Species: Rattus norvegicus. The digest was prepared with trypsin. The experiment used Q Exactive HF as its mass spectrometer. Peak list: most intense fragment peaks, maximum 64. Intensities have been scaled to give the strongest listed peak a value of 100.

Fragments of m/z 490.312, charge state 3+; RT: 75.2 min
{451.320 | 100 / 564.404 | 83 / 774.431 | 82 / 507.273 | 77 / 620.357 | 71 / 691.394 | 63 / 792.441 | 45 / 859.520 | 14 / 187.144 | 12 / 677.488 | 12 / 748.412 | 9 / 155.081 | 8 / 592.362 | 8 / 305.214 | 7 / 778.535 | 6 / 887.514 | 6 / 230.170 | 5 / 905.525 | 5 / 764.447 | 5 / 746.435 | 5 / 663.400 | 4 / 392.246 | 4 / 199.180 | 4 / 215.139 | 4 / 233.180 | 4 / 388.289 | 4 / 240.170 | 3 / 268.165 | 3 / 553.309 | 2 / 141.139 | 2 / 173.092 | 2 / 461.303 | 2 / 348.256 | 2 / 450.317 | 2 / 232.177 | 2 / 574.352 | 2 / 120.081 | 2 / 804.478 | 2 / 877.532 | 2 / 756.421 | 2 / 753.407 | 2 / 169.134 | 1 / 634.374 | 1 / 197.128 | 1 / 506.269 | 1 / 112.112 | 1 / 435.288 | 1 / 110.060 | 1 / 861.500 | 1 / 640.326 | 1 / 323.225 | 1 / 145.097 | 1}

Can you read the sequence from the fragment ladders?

A precursor at m/z 490.312 with charge 3+ means a neutral mass of 1467.914 Da.

Stepping through the y ions from the C-terminus, beginning from water plus a proton (19.018):
y1 451.320: +432.302 = K(+304.21)
y2 564.404: +113.084 = L/I
y3 677.488: +113.084 = L/I
y4 778.535: +101.047 = T
Last y ion to MH+: 690.39 = a gap, left open

From a start of one proton (1.007), the b ions read from the N-terminal end:
b1 392.246: +391.239 = S with the terminal +304.21
b2 507.273: +115.027 = D
b3 620.357: +113.084 = L/I
b4 691.394: +71.037 = A
b5 792.441: +101.047 = T
b6 905.525: +113.084 = L/I
Gap between the last b ion and the whole peptide (MH+, less water): 545.39 = possibly K(+304.21) + L/I (order not shown)

The peptide [TMTpro]-SDIATLLK[TMTpro] is the match, with a theoretical mass of 1467.916 Da. These steps cannot tell L from I.

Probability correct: 99%
Interpreted peaks: 451.32 is y1 | 564.40 is y2 | 677.49 is y3 | 778.54 is y4 | 392.25 is b1 | 507.27 is b2 | 620.36 is b3 | 691.39 is b4 | 792.44 is b5 | 905.53 is b6 | 774.43 is b5-H2O | 887.51 is b6-H2O | 592.36 is a3 | 663.40 is a4 | 764.45 is a5 | 877.53 is a6 | 145.10 is int. AT-CO | 155.08 is int. AT-H2O | 173.09 is int. AT | 187.14 is int. TL-CO | 197.13 is int. TL-H2O | 215.14 is int. TL | 305.21 is tag ion